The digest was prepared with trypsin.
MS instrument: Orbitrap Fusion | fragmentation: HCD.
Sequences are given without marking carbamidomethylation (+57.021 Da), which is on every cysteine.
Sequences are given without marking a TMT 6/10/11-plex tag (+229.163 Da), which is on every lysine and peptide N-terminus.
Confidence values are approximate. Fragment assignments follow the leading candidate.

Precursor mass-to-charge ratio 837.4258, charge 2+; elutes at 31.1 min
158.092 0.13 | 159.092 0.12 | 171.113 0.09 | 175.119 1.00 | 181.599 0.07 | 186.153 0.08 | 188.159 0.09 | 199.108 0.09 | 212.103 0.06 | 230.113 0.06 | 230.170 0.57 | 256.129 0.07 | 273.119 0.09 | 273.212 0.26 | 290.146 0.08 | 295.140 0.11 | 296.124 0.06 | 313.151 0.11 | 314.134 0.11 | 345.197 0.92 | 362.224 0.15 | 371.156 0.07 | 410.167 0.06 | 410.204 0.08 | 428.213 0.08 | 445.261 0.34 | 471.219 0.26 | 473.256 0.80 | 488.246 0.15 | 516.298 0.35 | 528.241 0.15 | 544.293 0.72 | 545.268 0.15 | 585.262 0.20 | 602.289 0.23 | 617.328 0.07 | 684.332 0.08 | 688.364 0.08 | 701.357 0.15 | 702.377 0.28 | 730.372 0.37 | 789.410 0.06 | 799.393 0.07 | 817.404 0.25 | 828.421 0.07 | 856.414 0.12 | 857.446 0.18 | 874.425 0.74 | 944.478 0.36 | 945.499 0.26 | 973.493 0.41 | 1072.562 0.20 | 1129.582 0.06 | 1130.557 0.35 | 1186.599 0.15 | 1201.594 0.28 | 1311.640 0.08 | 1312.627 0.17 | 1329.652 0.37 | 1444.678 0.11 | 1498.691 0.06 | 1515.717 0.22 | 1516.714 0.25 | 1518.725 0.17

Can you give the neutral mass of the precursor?
Multiplying (m/z − 1.00728) by 2 gives a neutral mass of 1672.837 Da.

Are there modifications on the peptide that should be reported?
No.

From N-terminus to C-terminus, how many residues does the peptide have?
14 residues.

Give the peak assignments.
175.119 -> y1, 290.146 -> y2, 488.246 -> y4, 545.268 -> y5, 602.289 -> y6, 701.357 -> y7, 857.446 -> y9, 944.478 -> y10, 1130.557 -> y11, 1201.594 -> y12, 1329.652 -> y13, 345.197 -> b1, 473.256 -> b2, 544.293 -> b3, 730.372 -> b4, 817.404 -> b5, 874.425 -> b6, 973.493 -> b7, 1072.562 -> b8, 1129.582 -> b9, 1186.599 -> b10, 158.092 -> y1-NH3, 273.119 -> y2-NH3, 471.219 -> y4-NH3, 528.241 -> y5-NH3, 585.262 -> y6-NH3, 684.332 -> y7-NH3, 1311.640 -> y13-H2O, 1312.627 -> y13-NH3, 799.393 -> b5-H2O, 856.414 -> b6-H2O, 445.261 -> a2, 516.298 -> a3, 702.377 -> a4, 789.410 -> a5, 945.499 -> a7, 828.421 -> prec-H2O²⁺, 171.113 -> int. PT-CO, 199.108 -> int. PT, 212.103 -> int. GGP, 256.129 -> int. GPT, 296.124 -> int. PTD-H2O, 313.151 -> int. GGPT, 314.134 -> int. PTD, 371.156 -> int. GPTD, 159.092 -> immonium W, 230.170 -> whole tag

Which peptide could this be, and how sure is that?
DQAWSGVVGGPTDR
Certainty: secure, 99%

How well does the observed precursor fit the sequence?
Calculated m/z 837.4259 implies an error of -0.1 ppm.